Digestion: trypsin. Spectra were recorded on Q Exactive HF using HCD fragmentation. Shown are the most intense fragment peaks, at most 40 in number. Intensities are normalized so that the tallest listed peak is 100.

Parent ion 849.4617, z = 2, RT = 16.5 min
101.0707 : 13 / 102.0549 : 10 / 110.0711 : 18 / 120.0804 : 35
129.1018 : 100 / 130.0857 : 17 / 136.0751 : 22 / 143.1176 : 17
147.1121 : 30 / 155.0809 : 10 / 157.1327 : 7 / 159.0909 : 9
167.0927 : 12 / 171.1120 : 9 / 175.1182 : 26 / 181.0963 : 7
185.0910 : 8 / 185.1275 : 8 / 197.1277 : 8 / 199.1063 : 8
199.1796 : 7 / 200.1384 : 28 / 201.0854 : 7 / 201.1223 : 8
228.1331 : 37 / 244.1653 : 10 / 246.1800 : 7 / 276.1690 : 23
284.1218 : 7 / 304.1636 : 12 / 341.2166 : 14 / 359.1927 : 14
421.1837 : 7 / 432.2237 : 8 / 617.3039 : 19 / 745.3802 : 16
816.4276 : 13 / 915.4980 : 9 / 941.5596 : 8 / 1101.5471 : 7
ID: (cam)-VFQTHSPVIDSIAVK - 40%
Assigned peaks:
147.1121,y1
246.1800,y2
941.5596,y9
304.1636,b2
432.2237,b3
130.0857,y1-NH3
129.1018,a1
276.1690,a2
143.1176,internal AV-CO
157.1327,internal IA-CO
171.1120,internal AV
185.0910,internal SP
185.1275,internal IA
197.1277,internal PV
201.1223,internal SI
101.0707,Q immonium
110.0711,H immonium
120.0804,F immonium